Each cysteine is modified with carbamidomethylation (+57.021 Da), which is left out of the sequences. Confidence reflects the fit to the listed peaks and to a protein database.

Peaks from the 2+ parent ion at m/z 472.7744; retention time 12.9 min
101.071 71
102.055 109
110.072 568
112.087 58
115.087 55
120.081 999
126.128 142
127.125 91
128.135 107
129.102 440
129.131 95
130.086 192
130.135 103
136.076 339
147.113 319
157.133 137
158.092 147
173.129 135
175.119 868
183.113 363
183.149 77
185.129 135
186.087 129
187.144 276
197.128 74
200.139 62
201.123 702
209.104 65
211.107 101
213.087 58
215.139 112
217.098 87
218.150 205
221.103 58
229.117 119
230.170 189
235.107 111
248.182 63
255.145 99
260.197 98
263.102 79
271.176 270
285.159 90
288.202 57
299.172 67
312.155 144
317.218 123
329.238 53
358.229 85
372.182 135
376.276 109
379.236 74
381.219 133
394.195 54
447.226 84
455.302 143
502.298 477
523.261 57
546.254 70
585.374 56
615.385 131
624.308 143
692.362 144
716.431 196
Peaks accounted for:
| m/z | ion |
|---|---|
| 147.11 | y1 +K |
| 218.15 | y2 +A |
| 317.22 | y3 +V |
| 502.30 | y5 +GQ |
| 615.39 | y6 +L |
| 716.43 | y7 +T |
| 229.12 | b2 +EV |
| 129.10 | y1-H2O |
| 130.09 | y1-NH3 |
| 200.14 | y2-H2O |
| 211.11 | b2-H2O |
| 312.16 | b3-H2O |
| 102.06 | a1 |
| 201.12 | a2 |
| 299.17 | int LGQ |
| 101.07 | imm(Q) |
Best candidate: EVTLGQVAK 99%
Molecular formula: C41H73N11O14
Calculated monoisotopic mass: 943.5338 Da
Intensity explained: 31%
Precursor neutral mass: 943.534 Da
Stretches of unproven order: E1-V2, G5-Q6

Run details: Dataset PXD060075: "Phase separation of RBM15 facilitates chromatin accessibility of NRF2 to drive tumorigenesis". Derived from Homo sapiens. Cleaved with trypsin. Precursors were fragmented using HCD; instrument: Q Exactive.